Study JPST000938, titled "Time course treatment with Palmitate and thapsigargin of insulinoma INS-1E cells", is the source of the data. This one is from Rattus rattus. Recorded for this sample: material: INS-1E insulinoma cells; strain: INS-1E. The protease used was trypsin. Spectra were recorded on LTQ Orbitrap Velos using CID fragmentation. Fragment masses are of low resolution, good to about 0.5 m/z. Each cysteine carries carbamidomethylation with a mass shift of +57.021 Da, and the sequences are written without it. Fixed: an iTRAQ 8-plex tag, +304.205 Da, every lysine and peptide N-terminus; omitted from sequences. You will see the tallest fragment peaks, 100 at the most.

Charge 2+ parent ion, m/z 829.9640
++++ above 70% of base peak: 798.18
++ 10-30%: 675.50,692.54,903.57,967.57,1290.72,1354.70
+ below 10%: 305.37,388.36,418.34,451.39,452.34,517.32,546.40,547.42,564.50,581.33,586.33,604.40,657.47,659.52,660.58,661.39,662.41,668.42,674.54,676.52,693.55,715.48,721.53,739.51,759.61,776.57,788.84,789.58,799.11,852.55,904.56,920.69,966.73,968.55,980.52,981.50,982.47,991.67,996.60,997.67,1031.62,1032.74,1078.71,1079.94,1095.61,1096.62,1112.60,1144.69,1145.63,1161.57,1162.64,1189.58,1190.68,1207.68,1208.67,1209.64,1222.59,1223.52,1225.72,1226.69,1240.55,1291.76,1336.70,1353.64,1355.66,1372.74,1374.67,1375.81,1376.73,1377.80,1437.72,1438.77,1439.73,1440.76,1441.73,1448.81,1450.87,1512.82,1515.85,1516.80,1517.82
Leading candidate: M(+15.99)ESALDQLK, probability 99%
Modified residues: oxidation on M1
Molecular formula: C57[13C]14H123N17[15N]2O23S
Mass error: -2.2 ppm
Intensity explained: 32%
Cleavages seen: 8 of 8
Source protein: Transaldolase (Taldo1, Q9EQS0)
Observed mass: 1657.913 Da
Order taken from the database: none
Explained peaks: 451.39 (y1), 564.50 (y2), 581.33 (b2), 674.54 (y3-18), 675.50 (y3-17), 676.52 (y3-17 isotope), 692.54 (y3), 693.55 (y3 isotope), 739.51 (b4), 789.58 (y4-18), 852.55 (b5), 903.57 (y5-17), 904.56 (y5-17 isotope), 920.69 (y5), 967.57 (b6), 968.55 (b6 isotope), 991.67 (y6), 1078.71 (y7), 1095.61 (b7), 1096.62 (b7 isotope), 1207.68 (y8), 1208.67 (b8), 1209.64 (b8 isotope)